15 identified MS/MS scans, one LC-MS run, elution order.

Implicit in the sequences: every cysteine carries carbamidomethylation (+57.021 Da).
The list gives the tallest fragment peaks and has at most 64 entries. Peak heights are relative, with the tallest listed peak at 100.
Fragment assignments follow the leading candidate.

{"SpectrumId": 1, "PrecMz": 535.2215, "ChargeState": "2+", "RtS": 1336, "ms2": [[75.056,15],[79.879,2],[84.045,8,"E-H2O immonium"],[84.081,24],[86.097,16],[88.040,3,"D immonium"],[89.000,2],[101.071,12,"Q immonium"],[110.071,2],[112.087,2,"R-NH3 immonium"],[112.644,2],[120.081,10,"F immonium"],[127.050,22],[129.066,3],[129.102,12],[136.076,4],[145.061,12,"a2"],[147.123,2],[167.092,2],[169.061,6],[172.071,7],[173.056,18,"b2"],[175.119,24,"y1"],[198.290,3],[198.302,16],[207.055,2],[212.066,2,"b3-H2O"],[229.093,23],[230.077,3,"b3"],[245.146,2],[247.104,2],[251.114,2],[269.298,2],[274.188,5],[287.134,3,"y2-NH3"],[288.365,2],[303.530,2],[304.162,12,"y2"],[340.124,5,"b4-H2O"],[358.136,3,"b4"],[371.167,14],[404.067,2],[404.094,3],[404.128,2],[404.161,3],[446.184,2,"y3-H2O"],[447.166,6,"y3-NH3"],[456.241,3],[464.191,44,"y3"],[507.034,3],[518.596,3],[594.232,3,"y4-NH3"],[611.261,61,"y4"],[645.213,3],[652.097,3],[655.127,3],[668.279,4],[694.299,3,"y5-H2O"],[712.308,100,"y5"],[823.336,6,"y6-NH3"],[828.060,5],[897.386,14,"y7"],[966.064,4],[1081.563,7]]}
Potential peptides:
1. GDGQTFCER, 99%
Calculated monoisotopic mass: 1068.4295 Da; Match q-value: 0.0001

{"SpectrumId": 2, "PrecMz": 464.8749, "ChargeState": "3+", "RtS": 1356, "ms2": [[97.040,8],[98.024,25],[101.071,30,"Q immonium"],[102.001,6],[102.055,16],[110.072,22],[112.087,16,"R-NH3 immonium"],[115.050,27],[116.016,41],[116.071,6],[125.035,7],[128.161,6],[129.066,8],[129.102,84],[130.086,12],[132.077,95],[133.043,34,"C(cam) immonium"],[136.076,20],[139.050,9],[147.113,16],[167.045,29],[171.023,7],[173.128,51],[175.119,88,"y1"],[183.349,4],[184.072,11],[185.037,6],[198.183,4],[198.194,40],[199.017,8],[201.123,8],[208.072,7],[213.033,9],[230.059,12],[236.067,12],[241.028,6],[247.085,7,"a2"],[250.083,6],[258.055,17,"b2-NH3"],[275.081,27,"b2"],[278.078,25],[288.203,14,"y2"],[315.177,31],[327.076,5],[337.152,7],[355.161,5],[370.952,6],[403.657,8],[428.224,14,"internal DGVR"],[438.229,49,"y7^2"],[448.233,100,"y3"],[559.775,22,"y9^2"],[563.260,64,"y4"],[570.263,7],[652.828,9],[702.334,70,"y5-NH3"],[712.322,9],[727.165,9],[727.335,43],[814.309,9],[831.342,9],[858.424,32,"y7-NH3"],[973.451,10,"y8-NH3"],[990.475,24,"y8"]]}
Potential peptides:
1. NCQDGVRDCIR, 99%
Calculated monoisotopic mass: 1391.6034 Da; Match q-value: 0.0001

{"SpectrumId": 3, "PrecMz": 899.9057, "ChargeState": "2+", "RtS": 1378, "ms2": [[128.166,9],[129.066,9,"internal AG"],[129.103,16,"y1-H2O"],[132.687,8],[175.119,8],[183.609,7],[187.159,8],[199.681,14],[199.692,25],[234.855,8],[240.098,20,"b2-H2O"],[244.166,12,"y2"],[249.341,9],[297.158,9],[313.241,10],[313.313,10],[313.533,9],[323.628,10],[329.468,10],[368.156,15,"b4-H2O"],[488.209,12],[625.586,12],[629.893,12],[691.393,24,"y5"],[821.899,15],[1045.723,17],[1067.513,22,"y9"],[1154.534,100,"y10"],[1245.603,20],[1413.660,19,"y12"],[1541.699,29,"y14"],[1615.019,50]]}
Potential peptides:
1. EQAGCVSSSSDQYRPK, 90%
Calculated monoisotopic mass: 1797.7952 Da; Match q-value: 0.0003

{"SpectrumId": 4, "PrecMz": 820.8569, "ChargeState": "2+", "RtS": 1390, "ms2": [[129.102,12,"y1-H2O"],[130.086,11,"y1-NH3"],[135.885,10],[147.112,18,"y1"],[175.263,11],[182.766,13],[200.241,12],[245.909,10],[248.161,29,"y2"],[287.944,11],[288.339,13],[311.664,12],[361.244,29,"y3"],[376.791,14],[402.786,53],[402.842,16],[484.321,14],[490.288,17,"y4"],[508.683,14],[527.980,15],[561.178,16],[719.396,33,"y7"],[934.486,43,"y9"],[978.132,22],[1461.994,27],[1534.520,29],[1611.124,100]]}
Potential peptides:
1. M[+15.9949]SDDNQSQSAAEITK, 90%
Calculated monoisotopic mass: 1639.6995 Da; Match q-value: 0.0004

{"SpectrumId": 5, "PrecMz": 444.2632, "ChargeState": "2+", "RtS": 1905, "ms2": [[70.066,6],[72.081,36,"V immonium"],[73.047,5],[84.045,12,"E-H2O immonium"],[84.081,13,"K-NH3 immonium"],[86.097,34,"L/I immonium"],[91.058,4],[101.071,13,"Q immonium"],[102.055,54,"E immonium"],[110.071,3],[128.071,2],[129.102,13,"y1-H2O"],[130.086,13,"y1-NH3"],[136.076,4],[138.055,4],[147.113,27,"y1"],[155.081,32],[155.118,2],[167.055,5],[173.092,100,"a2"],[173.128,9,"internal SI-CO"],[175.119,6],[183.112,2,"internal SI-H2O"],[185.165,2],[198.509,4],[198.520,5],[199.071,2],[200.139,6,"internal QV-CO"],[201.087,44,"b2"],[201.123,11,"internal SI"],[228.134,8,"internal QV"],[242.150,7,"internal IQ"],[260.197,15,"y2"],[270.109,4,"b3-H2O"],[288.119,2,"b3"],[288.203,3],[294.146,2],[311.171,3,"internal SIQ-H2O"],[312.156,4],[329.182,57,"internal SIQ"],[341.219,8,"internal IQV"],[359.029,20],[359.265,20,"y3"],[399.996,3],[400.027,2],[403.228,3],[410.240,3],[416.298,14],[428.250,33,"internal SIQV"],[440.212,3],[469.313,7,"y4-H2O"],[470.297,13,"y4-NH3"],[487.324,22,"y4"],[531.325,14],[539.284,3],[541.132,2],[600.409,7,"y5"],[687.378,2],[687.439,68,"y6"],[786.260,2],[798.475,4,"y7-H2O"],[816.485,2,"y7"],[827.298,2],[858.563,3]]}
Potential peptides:
1. AESIQVIK, 99%
Calculated monoisotopic mass: 886.5124 Da; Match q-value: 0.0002

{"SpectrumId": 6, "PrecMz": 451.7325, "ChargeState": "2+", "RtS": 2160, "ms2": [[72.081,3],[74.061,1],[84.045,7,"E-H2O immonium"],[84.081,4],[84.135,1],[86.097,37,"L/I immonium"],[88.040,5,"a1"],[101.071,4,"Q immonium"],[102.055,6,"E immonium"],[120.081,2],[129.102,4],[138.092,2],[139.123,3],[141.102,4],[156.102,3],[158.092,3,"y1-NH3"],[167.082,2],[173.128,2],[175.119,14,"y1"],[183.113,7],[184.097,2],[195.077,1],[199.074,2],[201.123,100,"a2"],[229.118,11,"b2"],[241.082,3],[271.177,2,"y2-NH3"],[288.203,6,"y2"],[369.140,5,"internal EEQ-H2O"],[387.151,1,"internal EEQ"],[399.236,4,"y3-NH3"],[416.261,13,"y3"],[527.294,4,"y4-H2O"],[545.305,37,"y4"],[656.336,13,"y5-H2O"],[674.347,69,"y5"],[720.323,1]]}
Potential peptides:
1. DLEEQLR, 99%
Calculated monoisotopic mass: 901.4505 Da; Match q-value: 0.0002

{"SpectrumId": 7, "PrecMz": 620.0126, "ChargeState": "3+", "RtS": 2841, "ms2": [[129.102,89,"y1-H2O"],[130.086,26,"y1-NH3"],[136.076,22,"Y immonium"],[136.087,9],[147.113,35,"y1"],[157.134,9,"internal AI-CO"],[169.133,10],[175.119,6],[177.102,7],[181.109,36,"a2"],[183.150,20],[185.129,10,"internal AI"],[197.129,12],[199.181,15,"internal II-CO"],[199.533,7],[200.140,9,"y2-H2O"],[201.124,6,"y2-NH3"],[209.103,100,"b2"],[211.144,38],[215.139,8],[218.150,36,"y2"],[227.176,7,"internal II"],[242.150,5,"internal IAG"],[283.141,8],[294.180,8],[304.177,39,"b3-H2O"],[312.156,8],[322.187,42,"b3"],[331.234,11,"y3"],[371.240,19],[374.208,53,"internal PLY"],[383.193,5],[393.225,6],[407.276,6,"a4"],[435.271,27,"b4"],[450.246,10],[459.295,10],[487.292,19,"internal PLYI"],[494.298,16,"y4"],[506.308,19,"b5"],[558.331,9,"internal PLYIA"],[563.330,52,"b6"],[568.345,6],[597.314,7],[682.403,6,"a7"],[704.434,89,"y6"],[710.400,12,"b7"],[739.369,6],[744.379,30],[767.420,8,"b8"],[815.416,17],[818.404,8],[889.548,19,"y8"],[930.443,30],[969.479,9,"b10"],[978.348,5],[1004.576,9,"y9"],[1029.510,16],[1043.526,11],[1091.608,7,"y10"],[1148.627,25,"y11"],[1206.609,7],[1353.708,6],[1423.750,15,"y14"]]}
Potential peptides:
1. HAIIAGFGSDGKPLYIAK, 99%
Calculated monoisotopic mass: 1857.0149 Da; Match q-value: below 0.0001
Apparently also in the isolation window: LPVDAPTGAWGR/2 at m/z 620.33, with y1 175.119, b2 211.144, y7 744.379, y8 815.416, y9 930.443, y10 1029.510

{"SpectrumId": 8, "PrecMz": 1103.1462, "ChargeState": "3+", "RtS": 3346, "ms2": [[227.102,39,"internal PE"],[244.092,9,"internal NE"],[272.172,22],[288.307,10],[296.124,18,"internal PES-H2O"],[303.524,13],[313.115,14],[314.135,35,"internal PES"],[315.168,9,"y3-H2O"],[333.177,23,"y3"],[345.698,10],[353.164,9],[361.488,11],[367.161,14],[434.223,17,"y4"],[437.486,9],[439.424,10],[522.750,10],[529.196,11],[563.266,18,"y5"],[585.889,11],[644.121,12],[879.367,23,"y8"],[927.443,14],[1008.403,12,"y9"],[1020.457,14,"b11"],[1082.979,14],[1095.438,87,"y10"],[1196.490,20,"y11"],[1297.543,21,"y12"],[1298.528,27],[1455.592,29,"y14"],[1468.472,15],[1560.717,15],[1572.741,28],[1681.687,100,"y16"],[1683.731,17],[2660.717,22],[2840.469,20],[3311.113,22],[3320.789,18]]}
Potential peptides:
1. SAAGCANAFGLNESIYPESATTSENSDETGEK, 90%
Calculated monoisotopic mass: 3306.4106 Da; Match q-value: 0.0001

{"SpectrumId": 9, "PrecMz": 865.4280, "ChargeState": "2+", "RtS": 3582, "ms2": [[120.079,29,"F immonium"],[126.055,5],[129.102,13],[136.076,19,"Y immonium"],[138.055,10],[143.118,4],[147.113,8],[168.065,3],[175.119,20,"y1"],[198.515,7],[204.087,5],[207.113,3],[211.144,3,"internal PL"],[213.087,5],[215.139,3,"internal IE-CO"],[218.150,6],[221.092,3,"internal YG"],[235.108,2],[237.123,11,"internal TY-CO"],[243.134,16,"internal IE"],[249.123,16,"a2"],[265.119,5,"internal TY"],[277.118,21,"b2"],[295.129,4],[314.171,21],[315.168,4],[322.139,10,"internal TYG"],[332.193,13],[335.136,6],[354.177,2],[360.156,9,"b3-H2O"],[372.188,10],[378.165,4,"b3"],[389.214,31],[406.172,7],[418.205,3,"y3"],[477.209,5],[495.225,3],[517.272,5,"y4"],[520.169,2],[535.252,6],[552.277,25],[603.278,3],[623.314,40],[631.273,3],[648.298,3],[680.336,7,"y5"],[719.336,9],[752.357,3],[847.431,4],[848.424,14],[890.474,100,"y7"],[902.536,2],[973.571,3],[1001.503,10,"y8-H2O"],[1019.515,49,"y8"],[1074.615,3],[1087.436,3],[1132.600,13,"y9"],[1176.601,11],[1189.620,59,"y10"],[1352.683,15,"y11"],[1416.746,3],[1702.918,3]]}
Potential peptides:
1. FETYGIEPLYVQDR, 99%
Calculated monoisotopic mass: 1728.8359 Da; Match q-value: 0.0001

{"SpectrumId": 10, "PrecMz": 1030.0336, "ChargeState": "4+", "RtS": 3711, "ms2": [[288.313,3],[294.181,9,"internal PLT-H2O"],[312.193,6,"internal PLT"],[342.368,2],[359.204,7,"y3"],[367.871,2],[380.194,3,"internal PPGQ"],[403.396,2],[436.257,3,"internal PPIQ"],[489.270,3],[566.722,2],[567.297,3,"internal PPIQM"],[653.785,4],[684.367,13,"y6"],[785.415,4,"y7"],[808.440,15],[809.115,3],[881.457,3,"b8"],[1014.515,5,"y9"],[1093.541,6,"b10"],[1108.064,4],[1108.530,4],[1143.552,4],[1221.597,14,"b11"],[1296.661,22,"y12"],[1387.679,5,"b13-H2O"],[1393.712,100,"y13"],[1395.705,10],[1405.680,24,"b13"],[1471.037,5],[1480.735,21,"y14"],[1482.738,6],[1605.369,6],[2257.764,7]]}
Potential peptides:
1. LNASPNQRPDQPSPPIQMLQPLTISPPGQTQTPVESPR, 90%
Calculated monoisotopic mass: 4116.1062 Da; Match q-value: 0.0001

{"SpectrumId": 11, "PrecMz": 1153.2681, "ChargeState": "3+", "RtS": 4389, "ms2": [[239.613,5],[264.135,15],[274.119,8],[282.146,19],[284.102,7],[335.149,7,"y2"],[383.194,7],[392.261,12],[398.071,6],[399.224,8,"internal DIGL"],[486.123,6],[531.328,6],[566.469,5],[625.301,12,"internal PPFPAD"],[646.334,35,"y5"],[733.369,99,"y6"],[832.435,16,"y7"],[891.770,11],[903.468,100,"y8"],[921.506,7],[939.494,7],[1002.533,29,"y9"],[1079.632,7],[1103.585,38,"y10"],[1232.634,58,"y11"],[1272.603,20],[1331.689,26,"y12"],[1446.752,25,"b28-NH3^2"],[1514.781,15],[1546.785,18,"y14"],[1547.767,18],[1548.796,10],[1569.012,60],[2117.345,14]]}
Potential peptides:
1. LKPPFPADIGLFGCPTTVTNVETVAVSPTICR, 90%
Calculated monoisotopic mass: 3456.7785 Da; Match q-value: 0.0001

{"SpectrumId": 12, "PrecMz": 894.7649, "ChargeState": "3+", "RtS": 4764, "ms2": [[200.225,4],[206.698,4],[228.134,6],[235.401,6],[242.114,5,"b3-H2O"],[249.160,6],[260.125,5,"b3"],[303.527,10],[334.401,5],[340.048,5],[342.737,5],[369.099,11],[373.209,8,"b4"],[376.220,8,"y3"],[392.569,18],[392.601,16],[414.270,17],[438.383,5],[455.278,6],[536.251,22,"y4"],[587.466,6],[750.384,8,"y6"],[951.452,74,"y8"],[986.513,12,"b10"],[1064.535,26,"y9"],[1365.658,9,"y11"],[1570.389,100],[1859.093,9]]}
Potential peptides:
1. TSALKGEGLEEAMDWLSNTLCTQK, 90%
Calculated monoisotopic mass: 2681.2677 Da; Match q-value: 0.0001

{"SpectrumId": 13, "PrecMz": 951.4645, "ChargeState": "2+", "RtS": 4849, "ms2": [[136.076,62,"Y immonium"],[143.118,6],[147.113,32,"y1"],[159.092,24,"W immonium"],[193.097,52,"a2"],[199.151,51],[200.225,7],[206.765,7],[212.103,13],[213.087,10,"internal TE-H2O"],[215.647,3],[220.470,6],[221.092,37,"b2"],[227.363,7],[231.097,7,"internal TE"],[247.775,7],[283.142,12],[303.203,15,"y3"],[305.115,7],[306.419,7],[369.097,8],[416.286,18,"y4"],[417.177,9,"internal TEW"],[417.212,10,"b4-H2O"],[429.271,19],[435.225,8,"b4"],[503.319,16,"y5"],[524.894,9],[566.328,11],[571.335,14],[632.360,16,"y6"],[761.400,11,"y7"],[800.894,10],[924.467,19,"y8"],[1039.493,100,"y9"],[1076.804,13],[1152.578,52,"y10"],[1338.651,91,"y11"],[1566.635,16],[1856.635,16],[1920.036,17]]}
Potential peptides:
1. GYITEWLDYEESLGVK, 99%
Calculated monoisotopic mass: 1900.9095 Da; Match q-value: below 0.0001

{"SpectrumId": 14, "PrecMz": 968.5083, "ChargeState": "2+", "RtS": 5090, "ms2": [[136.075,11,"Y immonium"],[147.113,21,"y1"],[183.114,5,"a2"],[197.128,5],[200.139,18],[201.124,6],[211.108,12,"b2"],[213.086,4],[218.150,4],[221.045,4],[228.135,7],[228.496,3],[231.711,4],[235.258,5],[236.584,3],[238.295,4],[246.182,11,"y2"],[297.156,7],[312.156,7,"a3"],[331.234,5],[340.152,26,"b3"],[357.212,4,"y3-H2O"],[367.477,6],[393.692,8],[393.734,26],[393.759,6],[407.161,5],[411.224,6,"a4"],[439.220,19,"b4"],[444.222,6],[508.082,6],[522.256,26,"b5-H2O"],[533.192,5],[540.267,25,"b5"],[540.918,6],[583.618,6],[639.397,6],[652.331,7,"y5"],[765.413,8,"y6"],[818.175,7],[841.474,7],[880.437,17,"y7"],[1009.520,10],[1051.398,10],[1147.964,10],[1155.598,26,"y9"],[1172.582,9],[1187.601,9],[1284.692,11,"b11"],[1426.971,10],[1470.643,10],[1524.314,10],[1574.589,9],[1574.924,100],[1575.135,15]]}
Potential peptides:
1. [-17.0265]-QVEVTQLFKDIYNEVK, 99%
Calculated monoisotopic mass: 1934.9989 Da; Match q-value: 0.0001

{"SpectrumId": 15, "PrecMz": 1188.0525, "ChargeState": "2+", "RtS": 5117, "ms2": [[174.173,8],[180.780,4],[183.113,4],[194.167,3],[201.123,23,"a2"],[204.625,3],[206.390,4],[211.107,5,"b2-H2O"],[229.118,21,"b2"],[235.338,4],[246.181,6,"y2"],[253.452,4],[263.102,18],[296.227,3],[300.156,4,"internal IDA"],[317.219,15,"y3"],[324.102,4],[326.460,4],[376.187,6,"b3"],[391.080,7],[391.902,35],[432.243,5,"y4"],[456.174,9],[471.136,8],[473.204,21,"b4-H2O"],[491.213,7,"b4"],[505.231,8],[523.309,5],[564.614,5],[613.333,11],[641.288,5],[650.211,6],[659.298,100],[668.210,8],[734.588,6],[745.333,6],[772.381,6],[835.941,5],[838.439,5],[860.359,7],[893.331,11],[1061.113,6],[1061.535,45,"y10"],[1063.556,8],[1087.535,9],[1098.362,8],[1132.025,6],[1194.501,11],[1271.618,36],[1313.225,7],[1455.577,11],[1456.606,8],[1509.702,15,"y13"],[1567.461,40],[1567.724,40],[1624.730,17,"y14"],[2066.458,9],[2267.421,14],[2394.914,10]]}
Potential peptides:
1. EVFDLFDFWDGRDGMIDAVK, 90%
Calculated monoisotopic mass: 2374.0940 Da; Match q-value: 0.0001

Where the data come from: Sample organism: Schistosoma mansoni. Enzyme: trypsin.